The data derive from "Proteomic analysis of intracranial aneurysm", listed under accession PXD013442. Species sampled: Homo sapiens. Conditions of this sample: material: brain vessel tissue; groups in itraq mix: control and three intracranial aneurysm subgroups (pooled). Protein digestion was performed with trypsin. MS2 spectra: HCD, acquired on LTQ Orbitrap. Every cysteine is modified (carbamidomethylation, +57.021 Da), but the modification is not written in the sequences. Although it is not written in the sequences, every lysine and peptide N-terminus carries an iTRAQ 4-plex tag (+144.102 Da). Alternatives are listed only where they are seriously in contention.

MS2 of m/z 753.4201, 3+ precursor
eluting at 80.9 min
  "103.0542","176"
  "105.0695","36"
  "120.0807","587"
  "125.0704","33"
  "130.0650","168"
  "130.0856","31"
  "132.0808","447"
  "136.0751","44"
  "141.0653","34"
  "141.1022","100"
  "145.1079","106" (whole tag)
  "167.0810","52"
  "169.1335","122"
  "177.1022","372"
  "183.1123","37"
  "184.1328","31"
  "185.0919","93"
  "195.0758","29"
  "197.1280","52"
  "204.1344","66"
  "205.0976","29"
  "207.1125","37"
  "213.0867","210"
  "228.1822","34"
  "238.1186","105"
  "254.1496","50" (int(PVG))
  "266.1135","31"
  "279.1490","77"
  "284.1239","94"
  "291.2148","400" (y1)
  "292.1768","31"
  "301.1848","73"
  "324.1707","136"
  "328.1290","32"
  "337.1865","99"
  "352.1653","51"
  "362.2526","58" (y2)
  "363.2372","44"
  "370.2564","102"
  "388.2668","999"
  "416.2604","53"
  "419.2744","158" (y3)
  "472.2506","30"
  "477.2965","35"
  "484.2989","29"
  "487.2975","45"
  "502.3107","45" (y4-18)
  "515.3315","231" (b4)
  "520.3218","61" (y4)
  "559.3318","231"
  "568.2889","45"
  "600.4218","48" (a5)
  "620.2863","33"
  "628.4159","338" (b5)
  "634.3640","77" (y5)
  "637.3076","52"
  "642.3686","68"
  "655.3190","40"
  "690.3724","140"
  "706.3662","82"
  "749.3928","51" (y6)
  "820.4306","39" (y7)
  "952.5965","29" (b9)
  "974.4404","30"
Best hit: ISLGLPVGAVINCADNTGAK
Posterior probability: 99%
PTMs: only the fixed ones
Formula: C92[13C]6H168N26[15N]2O30S
Theoretical neutral mass: 2257.2344 Da
Mass error: +1.8 ppm
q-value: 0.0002
Source protein: Large ribosomal subunit protein uL14 (RPL23, P62829)
Protein positions: 16-35
Measured neutral mass: 2257.238 Da